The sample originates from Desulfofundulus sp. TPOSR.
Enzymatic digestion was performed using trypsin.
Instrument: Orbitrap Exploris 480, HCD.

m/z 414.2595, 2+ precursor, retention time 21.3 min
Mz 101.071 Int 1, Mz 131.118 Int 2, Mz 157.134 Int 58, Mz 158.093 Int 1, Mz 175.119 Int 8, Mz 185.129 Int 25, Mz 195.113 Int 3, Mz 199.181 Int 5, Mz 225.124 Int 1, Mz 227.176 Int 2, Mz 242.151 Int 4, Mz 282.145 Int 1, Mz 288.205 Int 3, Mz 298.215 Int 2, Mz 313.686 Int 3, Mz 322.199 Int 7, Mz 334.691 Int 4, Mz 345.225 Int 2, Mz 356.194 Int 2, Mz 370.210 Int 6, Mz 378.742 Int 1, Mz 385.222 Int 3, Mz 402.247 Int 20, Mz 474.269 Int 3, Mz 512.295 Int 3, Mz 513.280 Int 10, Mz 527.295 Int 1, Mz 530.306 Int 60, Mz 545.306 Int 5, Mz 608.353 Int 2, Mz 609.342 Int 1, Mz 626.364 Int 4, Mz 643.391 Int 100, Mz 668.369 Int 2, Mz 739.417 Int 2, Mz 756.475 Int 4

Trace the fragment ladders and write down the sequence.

At charge 2+, a precursor m/z of 414.2595 gives a neutral mass of 826.504 Da.

Starting from water plus a proton (19.018), the y series reads from the C-terminus:
y1 175.119: +156.101 = R
y2 288.205: +113.086 = L/I
y3 402.247: +114.042 = N
y4 530.306: +128.059 = Q
y5 643.391: +113.085 = L/I
y6 756.475: +113.084 = L/I
The whole peptide (MH+) lies 71.04 above the last y ion, matching A

Take a proton (1.007) as the start and read the b series from the N-terminus:
b2 185.129: +184.122 = tentatively A + L/I, order unknown
b3 298.215: +113.086 = L/I

Result: ALLQNLR, 826.502 Da (calculated). These steps cannot tell L from I.

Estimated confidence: very strong
Peaks accounted for: 101.071 (immonium Q); 157.134 (a2); 158.093 (y1-NH3); 175.119 (y1); 185.129 (b2); 199.181 (int(LL-CO)); 227.176 (int(LL)); 242.151 (int(LQ)); 288.205 (y2); 298.215 (b3); 313.686 (y5-NH3 2+); 322.199 (y5 2+); 356.194 (int(LQN)); 378.742 (y6 2+); 385.222 (y3-NH3); 402.247 (y3); 512.295 (y4-H2O); 513.280 (y4-NH3); 530.306 (y4); 626.364 (y5-NH3); 643.391 (y5); 756.475 (y6)